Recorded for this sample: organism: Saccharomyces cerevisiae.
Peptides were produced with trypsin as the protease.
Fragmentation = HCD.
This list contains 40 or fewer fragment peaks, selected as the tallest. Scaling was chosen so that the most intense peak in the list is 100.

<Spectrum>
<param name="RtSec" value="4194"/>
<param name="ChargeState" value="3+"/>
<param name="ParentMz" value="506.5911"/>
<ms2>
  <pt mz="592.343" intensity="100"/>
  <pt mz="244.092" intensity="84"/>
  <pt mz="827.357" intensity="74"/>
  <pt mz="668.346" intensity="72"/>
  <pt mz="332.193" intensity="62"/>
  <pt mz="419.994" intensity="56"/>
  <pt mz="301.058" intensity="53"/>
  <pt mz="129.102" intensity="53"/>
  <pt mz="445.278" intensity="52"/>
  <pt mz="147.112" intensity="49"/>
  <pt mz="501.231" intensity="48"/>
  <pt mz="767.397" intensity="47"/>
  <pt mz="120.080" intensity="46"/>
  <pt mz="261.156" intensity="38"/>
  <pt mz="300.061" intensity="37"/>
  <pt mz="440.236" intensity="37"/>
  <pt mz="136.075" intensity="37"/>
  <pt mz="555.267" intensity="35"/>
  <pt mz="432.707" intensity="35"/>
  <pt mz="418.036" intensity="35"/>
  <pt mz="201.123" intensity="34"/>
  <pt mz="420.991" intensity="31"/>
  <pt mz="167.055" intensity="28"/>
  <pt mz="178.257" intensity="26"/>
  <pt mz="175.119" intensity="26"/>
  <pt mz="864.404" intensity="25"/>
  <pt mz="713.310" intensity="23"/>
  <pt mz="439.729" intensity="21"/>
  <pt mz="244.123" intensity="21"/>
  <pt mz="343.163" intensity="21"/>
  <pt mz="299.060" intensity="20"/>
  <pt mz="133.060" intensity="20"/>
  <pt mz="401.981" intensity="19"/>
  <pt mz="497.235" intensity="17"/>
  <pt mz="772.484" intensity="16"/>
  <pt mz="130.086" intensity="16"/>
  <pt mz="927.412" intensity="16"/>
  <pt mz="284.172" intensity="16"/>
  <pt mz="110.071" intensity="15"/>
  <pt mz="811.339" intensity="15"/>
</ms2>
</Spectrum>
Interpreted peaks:
147.112,y(1)
261.156,y(2)
332.193,y(3)
445.278,y(4)
592.343,y(5)
501.231,b(4)
713.310,b(6)
827.357,b(7)
129.102,y(1)-H2O
130.086,y(1)-NH3
120.080,F immonium
Leading candidate: KEQDPDNVFLANK
Probability: 99%
PTMs: none; Chemical formula: C66H104N18O23; Monoisotopic mass: 1516.7522 Da; Share of listed intensity explained: 38%; Bonds covered: 8 of 12; Precursor neutral mass: 1516.751 Da